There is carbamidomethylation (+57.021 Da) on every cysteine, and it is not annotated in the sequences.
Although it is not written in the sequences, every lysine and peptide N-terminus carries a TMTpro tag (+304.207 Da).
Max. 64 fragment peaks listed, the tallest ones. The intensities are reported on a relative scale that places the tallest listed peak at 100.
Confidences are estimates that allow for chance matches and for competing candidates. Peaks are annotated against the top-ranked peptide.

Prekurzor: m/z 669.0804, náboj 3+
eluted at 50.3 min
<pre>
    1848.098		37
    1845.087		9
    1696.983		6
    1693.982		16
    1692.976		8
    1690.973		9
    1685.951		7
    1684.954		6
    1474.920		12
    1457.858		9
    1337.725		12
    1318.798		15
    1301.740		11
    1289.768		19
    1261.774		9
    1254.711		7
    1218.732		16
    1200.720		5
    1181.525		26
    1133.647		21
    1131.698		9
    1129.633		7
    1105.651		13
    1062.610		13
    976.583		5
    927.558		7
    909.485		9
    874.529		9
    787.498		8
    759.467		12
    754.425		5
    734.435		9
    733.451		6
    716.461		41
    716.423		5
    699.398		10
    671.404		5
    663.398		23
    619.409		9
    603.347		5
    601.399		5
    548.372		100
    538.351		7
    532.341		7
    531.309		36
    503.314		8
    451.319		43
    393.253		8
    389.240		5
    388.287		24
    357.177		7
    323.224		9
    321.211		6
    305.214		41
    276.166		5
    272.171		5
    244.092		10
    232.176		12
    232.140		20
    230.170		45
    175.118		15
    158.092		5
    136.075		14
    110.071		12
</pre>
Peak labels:
cleaved tag 305.214
y1 451.319
a2 503.314
b2 531.309
y2 548.372
y3-H2O 601.399
y3 619.409
precursor-NH3^3 663.398
a4 671.404
b4 699.398
y4 716.461
PAKSA internal 759.467
y5 787.498
y6 874.529
b5 1131.698
b6-H2O 1200.720
b6 1218.732
a7 1261.774
b7 1289.768
b9 1457.858
y9 1474.920
Sequence: PEPAKSAPAPK
ID confidence: 99%
Modifications: only the fixed ones; Formula: C73[13C]21H156N16[15N]6O24; Backbone bonds with an ion: 8 of 10; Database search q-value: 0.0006

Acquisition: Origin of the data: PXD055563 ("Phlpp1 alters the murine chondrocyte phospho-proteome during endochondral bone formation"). Material from Mus musculus was analysed. Sample conditions: material: chondrocytes; extract: total protein (unenriched); fraction: 10. Protease used: trypsin. Source instrument: Orbitrap Fusion Lumos.